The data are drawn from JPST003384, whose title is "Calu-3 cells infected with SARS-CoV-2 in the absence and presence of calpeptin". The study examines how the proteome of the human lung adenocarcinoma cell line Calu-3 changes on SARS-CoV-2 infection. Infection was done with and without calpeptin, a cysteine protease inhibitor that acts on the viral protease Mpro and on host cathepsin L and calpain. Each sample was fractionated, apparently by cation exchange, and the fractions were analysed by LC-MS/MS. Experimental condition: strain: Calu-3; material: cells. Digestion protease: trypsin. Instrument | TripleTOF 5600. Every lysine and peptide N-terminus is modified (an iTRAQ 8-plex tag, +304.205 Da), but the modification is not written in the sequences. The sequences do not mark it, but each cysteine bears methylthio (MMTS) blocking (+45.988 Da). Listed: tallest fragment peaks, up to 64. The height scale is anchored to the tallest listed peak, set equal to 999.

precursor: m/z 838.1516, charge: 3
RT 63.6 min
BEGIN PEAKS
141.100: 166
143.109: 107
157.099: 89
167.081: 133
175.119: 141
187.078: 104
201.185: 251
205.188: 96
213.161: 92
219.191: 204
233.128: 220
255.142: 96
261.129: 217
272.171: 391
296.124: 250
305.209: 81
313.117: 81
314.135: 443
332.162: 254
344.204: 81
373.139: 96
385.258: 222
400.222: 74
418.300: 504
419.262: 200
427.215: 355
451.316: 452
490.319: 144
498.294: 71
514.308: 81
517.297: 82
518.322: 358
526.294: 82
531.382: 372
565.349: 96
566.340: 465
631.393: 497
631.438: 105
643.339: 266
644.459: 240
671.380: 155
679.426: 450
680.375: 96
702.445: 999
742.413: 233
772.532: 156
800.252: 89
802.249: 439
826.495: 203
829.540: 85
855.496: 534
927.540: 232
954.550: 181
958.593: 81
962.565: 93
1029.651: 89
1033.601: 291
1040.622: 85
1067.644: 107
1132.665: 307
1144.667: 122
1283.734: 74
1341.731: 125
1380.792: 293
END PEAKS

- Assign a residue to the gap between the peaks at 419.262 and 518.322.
  Gap 99.060: valine (V), residue mass 99.068.

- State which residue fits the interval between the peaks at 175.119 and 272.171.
  Subtraction gives 97.052, which matches the residue mass of proline (P) (97.053).

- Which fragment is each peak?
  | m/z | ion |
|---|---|
| 175.119 | y1 |
| 272.171 | y2 |
| 385.258 | y3 |
| 514.308 | y4 |
| 643.339 | y5 |
| 742.413 | y6 |
| 855.496 | y7 |
| 954.550 | y8 |
| 1067.644 | y9 |
| 1283.734 | y11 |
| 1380.792 | y12 |
| 419.262 | b1 |
| 518.322 | b2 |
| 702.445 | b4 |
| 962.565 | b6 |
| 1033.601 | b7 |
| 1132.665 | b8 |
| 255.142 | y2-17 |
| 296.124 | internal PSE-18 |
| 314.135 | internal PSE |
| 332.162 | internal APY |

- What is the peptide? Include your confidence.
  #1 NVLAPYAVPSELVLVEEIPR: 99%

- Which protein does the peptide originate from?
  Malonate--CoA ligase ACSF3, mitochondrial (ACSF3, Q4G176), residues 539 to 558.

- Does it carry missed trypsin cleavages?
  The peptide contains none.

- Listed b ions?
  b1, b2, b4, b6, b7 and b8.

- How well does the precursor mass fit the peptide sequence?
  m/z calculated: 838.1491. Resulting error: +3.0 ppm.